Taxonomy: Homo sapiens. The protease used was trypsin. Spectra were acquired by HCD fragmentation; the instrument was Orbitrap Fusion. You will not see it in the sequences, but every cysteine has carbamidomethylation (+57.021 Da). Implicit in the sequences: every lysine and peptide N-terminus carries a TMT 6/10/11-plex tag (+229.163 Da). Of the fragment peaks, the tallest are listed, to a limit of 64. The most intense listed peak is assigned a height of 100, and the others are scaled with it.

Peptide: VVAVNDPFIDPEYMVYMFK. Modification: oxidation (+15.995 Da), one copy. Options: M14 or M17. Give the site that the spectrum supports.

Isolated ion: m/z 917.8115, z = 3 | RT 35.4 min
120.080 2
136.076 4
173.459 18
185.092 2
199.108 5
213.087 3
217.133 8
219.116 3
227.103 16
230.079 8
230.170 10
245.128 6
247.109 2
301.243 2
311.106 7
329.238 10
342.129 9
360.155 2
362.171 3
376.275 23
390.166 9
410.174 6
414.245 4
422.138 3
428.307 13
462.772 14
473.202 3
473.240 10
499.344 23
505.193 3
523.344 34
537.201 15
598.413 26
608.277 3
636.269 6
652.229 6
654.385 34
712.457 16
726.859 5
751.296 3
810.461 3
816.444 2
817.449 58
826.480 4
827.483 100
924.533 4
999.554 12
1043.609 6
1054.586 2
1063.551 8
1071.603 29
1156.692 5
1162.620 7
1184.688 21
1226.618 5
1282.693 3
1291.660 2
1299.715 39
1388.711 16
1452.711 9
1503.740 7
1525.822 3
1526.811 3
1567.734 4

The modification must be on M14, not on M17, to fit y3 at 654.385 and y4 at 817.449. Result: site M14, VVAVNDPFIDPEYM[Oxidation]VYMFK.

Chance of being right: 0.99
Explained peaks: 120.080 is immonium F, 136.076 is immonium Y, 185.092 is DP-CO internal, 199.108 is PE-CO internal, 213.087 is DP internal, 217.133 is PF-CO internal, 219.116 is M[Oxidation]V-CO internal, 227.103 is PE internal, 230.079 is ND internal, 230.170 is tag ion, 245.128 is PF internal, 247.109 is M[Oxidation]V internal, 301.243 is a1, 311.106 is YM[Oxidation] internal, 329.238 is b1, 342.129 is DPE internal, 360.155 is DPF internal, 376.275 is y1, 390.166 is PEY internal, 410.174 is YM[Oxidation]V internal, 428.307 is b2, 473.240 is DPFI internal, 499.344 is b3, 505.193 is DPEY internal, 523.344 is y2, 537.201 is PEYM[Oxidation] internal, 598.413 is b4, 636.269 is PEYM[Oxidation]V internal, 654.385 is y3, 712.457 is b5, 726.859 is y9(2+), 810.461 is b6-NH3, 817.449 is y4, 827.483 is b6, 924.533 is b7, 999.554 is y6-CH4SO, 1043.609 is a8, 1054.586 is b8-NH3, 1063.551 is y6, 1071.603 is b8, 1156.692 is a9, 1162.620 is y7-CH4SO, 1184.688 is b9, 1226.618 is y7, 1282.693 is b10-NH3, 1291.660 is y8-CH4SO, 1299.715 is b10, 1388.711 is y9-CH4SO, 1452.711 is y9, 1503.740 is y10-CH4SO, 1525.822 is b12, 1567.734 is y10